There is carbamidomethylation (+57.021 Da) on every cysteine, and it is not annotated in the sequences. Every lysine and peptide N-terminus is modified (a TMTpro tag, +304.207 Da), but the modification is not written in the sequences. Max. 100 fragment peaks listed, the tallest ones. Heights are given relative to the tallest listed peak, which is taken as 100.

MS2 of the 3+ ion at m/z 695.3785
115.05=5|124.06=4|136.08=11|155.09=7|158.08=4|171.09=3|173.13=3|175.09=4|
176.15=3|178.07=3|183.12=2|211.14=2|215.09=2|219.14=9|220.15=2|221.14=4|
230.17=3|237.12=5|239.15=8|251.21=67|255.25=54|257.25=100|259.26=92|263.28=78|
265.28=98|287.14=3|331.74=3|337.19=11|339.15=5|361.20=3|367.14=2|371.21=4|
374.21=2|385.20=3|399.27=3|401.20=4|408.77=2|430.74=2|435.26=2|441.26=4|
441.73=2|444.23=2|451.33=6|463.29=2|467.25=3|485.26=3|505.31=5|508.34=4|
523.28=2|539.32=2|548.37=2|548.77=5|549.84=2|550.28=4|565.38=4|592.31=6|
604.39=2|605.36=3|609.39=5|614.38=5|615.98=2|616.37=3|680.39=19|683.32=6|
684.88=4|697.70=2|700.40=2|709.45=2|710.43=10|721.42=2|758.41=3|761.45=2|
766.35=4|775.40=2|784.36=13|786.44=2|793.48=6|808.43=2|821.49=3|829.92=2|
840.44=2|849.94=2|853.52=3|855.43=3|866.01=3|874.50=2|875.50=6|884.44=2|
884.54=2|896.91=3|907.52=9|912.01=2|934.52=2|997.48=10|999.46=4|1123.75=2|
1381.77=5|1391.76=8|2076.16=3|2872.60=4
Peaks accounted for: immonium Y = 136.08; b2+ = 523.28; y2+ = 614.38; b3+ = 683.32; y3+ = 761.45; b4-H2O+ = 766.35; b4+ = 784.36; y4+ = 875.50; b6+ = 997.48
Sequence: MSCTVNVLNFYK [90%]
PTMs: only the fixed ones
Formula: C81[13C]14H152N18[15N]4O25S2
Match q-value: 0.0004
Observed mass: 2083.114 Da

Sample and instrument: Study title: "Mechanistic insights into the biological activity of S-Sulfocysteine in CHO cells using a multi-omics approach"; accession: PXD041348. Sample from Cricetulus griseus. Conditions of this sample: run type: fraction series; strain: CHO-K1 GS; material: cells; extract: tryptic peptides, high pH reversed-phase fraction; fraction: fraction 4. Peptides were produced with trypsin as the protease. Analysis was carried out on timsTOF Pro.